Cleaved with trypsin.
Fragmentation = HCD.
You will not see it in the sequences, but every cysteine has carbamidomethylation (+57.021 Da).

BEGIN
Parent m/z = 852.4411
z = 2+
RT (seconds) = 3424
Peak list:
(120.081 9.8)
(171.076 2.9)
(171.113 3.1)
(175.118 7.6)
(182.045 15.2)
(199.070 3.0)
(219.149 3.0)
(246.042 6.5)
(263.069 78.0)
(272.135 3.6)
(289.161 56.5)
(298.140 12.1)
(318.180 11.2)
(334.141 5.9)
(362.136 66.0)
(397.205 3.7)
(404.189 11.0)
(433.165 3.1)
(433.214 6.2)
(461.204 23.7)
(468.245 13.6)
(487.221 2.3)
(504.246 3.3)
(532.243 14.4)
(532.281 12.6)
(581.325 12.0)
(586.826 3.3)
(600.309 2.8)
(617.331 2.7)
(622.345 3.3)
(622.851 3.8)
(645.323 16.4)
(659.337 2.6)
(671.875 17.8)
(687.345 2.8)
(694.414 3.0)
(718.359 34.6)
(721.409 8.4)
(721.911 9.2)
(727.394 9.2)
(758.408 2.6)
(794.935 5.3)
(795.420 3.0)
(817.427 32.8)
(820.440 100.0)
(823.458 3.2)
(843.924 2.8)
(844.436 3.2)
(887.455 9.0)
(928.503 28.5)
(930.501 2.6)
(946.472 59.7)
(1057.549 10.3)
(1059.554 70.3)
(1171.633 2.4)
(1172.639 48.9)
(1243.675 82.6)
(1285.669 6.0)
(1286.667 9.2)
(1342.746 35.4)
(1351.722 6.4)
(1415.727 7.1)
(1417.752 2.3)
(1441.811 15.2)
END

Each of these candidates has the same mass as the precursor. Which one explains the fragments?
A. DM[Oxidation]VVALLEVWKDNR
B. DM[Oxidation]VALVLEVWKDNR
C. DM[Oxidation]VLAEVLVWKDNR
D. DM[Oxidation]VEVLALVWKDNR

A, DM[Oxidation]VVALLEVWKDNR. Matched b and y ions: 25 for A, 19 for B, 16 for C and 16 for D.

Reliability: 99%
Fragment annotation:
p-CH4SO++ 820.440
y10 1243.675
b2 263.069
y8 1059.554
b3 362.136
y7 946.472
y2 289.161
y9 1172.639
y11 1342.746
y5 718.359
y6 817.427
b4 461.204
y11++ 671.875
b6 645.323
y12 1441.811
b5 532.243
b5-CH4SO 468.245
y4 532.281
b3-CH4SO 298.140
b6-CH4SO 581.325
y3 404.189
y12++ iso1 721.911
b8 887.455
y12++ 721.409
y1 175.118
b12 1415.727
b12-CH4SO 1351.722
a4 433.214
a3 334.141
y13++ 794.935
y10++ iso1 622.851
b4-CH4SO 397.205
y2-NH3 272.135
y10++ 622.345
y9++ 586.826
a5 504.246
b8-CH4SO 823.458
internal VA 171.113
b2-CH4SO 199.070
b7-CH4SO 694.414
p-NH3++ 843.924
a6 617.331
b7 758.408